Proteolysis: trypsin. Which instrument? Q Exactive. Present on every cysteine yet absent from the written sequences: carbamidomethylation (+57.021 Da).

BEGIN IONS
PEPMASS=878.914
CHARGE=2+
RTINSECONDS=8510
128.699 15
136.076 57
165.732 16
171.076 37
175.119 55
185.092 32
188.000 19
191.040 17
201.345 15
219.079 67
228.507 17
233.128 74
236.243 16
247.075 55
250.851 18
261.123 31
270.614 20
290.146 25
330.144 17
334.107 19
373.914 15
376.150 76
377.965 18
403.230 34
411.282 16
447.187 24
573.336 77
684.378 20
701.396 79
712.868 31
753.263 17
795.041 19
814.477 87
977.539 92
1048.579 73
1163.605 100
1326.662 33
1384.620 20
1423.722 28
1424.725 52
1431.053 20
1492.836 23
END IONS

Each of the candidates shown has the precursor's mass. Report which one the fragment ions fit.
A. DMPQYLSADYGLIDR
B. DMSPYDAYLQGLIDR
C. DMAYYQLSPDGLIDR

B, sequence DMSPYDAYLQGLIDR.

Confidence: secure
Annotation:
136.076  imm. Y
175.119  y1
185.092  internal-SP
219.079  a2
233.128  internal-PY-CO
247.075  b2
261.123  internal-PY
290.146  y2
334.107  b3
376.150  internal-PYD
403.230  y3
447.187  internal-PYDA
573.336  y5
701.396  y6
814.477  y7
977.539  y8
1048.579  y9
1163.605  y10
1326.662  y11
1423.722  y12